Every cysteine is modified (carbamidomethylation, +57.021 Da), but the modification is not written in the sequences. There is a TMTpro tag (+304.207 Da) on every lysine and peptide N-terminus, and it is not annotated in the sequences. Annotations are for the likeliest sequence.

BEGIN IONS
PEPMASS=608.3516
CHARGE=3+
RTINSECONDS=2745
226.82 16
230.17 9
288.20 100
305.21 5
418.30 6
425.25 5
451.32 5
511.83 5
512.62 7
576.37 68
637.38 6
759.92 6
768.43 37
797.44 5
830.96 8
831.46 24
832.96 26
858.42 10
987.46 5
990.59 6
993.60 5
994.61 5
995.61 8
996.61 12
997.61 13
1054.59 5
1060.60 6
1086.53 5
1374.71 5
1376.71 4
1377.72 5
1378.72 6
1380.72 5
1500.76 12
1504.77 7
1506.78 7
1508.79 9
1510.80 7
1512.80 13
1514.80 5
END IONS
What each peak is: y2 = 288.20; y7 = 858.42; y8 = 987.46; y9 = 1086.53; b4^2+ = 511.83; b6^2+ = 637.38; b8^2+ = 768.43; b8-NH3^2+ = 759.92; tag ion = 305.21
First choice: KVEGHNFDIR
P(correct): 99%
Modifications: only the fixed ones; Formula: C69[13C]14H133N19[15N]4O22; Mass error: -0.9 ppm; Explained intensity: 36%; Bond coverage: 6 of 9; Species: Bdellovibrio bacteriovorus; Measured neutral mass: 1822.033 Da

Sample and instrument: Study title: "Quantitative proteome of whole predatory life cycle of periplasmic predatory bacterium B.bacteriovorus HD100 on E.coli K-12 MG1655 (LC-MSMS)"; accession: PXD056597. The sample was prepared from Bdellovibrio bacteriovorus HD100. Recorded for this sample: strain: HD100 and K-12 MG1655; material: cell pellet; genotype: wild type; medium: Ca/HEPES buffer. Digestion protease: trypsin. Instrument used: Orbitrap Fusion Lumos.